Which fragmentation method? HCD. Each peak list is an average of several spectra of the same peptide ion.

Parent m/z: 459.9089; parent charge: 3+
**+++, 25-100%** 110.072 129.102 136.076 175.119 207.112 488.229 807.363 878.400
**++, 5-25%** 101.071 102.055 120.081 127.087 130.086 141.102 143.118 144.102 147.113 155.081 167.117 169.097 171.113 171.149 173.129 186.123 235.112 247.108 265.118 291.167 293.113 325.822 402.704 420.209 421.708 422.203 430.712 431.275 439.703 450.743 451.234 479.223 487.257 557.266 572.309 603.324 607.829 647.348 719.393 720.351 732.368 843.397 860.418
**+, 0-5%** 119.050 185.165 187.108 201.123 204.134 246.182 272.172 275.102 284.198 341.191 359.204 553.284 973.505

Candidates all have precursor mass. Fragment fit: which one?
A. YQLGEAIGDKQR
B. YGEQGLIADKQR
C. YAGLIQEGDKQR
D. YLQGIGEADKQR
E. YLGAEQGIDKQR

C, YAGLIQEGDKQR. Per candidate, the matched b and y ions number 6 for A, 3 for B, 11 for C, 5 for D and 5 for E.

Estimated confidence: 99%
What each peak is:
immonium Q: 101.071
immonium E: 102.055
immonium Y: 136.076
y1: 175.119
a2: 207.112
b2: 235.112
internal-GLI: 284.198
y7-H2O²⁺: 421.708
y7-NH3²⁺: 422.203
y7²⁺: 430.712
y3: 431.275
y8²⁺: 487.257
y10²⁺: 572.309
y5: 603.324
y11²⁺: 607.829
y6: 732.368
y7-NH3: 843.397
y7: 860.418
y8: 973.505